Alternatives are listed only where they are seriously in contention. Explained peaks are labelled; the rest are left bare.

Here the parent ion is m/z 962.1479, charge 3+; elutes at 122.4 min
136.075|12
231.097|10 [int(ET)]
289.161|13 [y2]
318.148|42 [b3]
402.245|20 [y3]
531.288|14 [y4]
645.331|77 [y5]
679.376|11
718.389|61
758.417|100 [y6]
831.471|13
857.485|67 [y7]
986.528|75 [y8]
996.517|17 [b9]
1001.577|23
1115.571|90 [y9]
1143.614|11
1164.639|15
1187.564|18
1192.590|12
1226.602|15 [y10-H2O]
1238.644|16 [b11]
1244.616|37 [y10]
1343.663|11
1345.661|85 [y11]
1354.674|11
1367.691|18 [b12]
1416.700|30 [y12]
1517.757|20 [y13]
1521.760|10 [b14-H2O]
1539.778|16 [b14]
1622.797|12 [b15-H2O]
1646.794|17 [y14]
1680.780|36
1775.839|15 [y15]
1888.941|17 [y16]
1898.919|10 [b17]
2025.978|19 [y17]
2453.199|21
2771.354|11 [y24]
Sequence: IGM(+15.99)ISEIVHLEETATEEEVLNELNR
Reliability: very high, 99%
Molecular formula: C122H202N32O46S | Mass error: +1.6 ppm | Bond coverage: 18 of 24 | From protein: Bifunctional protein FolD (folD, Q99V34) | Position in protein: 60-84 | Neutral mass: 2883.422 Da

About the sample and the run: The sample was obtained from Staphylococcus aureus. The protein sample was treated with trypsin for digestion. Analysis was carried out on Orbitrap Fusion Lumos.